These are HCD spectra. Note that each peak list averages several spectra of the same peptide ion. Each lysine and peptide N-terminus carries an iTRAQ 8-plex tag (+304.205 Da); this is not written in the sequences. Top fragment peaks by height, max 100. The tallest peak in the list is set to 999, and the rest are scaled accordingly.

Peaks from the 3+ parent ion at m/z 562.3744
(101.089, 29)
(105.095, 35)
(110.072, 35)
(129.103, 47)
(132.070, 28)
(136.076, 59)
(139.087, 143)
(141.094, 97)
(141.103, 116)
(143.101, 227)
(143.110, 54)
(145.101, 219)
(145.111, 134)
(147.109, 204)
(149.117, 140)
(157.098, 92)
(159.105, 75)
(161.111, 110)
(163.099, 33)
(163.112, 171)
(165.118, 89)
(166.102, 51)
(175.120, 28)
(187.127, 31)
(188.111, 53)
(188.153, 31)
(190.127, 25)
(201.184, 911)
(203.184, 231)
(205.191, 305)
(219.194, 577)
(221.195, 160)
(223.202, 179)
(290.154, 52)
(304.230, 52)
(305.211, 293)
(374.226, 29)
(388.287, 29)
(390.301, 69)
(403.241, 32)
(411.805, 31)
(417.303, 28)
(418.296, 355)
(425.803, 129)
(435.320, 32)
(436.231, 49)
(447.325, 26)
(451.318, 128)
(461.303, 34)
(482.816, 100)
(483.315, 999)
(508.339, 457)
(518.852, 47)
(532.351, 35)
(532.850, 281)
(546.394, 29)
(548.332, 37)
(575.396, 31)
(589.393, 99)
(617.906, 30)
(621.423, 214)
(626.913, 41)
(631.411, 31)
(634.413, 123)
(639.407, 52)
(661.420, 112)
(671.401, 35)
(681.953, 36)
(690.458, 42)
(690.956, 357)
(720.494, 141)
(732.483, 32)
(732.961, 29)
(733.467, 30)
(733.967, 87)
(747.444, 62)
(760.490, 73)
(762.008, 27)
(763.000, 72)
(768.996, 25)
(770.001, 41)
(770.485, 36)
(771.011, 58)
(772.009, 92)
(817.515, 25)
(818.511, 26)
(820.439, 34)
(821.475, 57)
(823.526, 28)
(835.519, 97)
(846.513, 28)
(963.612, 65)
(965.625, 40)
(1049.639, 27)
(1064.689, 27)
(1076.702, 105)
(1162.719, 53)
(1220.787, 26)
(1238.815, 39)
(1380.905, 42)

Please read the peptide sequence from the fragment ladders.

The precursor at m/z 562.3744, charge 3+, has a neutral mass of 1684.101 Da.

y ions read from the C-terminal end; the starting point is water plus a proton (19.018):
y1 451.318: +432.300 = K(+304.21)
y2 508.339: +57.021 = G
y3 621.423: +113.084 = L/I
y4 720.494: +99.071 = V
y5 835.519: +115.025 = D
Difference between MH+ and the last y ion: 849.59 = maybe K(+304.21) + L/I, after taking off the terminal +304.21; order not shown

b ions: N-terminus first, starting mass one proton (1.007):
b1 418.296: +417.289 = L/I with the terminal +304.21
b3 965.625: +547.329 = maybe D + K(+304.21); order not shown
b4 1064.689: +99.064 = V
Going from the last b ion to the whole peptide (MH+ minus water): 602.41 = a gap that this step does not resolve

Between the cleavages of b 418.296 and y 835.519, by the precursor mass: 432.30 = K(+304.21)

The peptide in the match is IKDVIGK, at 1684.102 Da by calculation. Note that the steps do not separate L from I.

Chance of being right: 0.99
Peak labels: 305.211 cleaved tag, 390.301 a1, 418.296 b1, 425.803 b2 2+, 451.318 y1, 483.315 b3 2+, 508.339 y2, 532.850 b4 2+, 589.393 b5 2+, 617.906 b6 2+, 621.423 y3, 634.413 y6 2+, 720.494 y4, 760.490 internal KDVI, 817.515 y5-H2O, 818.511 y5-H2O iso1, 835.519 y5, 965.625 b3, 1064.689 b4